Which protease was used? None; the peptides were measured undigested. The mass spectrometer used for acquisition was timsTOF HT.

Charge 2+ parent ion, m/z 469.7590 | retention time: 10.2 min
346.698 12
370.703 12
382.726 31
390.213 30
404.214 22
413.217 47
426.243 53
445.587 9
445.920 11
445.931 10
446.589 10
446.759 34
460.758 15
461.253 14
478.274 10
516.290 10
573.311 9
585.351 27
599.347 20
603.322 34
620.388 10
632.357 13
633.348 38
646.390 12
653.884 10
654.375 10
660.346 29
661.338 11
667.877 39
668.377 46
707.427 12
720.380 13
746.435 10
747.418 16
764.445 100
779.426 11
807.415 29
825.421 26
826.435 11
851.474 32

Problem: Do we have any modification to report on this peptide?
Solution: No modifications to list.

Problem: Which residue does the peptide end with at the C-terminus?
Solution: Leucine or isoleucine (L/I)

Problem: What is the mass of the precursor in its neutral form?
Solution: 937.503 Da, obtained as 2 × (m/z − 1.00728).

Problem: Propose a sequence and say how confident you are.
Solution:
#1 SSGSRKGFL (99%)

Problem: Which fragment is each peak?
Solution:
| m/z | ion |
|---|---|
| 382.726 | y7++ |
| 404.214 | b8++ |
| 426.243 | y8++ |
| 460.758 | parent-H2O++ |
| 603.322 | b6 |
| 620.388 | y5 |
| 660.346 | b7 |
| 707.427 | y6 |
| 746.435 | y7-H2O |
| 747.418 | y7-NH3 |
| 764.445 | y7 |
| 807.415 | b8 |
| 851.474 | y8 |

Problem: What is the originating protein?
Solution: Mitochondrial import inner membrane translocase subunit TIM44 (Timm44, O35857), residues 52 to 60.